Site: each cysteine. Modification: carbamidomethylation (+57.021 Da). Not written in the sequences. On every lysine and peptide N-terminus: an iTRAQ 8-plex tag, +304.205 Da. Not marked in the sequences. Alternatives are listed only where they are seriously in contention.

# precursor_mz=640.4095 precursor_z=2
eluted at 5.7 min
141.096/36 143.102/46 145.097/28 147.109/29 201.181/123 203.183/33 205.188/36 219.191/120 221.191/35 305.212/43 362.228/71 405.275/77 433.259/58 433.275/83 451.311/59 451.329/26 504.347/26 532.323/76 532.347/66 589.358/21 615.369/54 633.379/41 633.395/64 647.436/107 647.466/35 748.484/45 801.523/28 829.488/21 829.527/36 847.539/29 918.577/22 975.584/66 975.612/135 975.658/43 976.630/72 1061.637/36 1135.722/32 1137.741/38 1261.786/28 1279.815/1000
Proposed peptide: GAVTPVK
Estimated confidence: very strong, 99%
Modified residues: only the fixed ones; Chemical formula: C44[13C]14H102N14[15N]2O15; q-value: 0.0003; Measured neutral mass: 1278.804 Da; Residues whose order the peaks leave open: P5-V6
Fragment assignments: 1279.815 precursor+ | 647.436 y3+ | 433.275 b2+ | 405.275 a2+ | 362.228 b1+ | 532.347 b3+ | 633.395 b4+ | 451.311 y1+ | 615.369 b4-H2O+ | 748.484 y4+ | 305.212 intact tag | 829.527 y5-H2O+ | 847.539 y5+ | 504.347 a3+ | 918.577 y6+ | 829.488 b6+

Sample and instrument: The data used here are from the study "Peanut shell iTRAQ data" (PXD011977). The sample is from Arachis hypogaea. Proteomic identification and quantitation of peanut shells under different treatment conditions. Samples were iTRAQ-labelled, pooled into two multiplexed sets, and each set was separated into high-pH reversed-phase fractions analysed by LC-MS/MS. Sample details: run type: fraction series; material: shell; extract: high-pH reversed-phase peptide fraction; itraq channels: mixed treatment conditions. The enzyme used for digestion was trypsin. The spectra were recorded on TripleTOF 5600.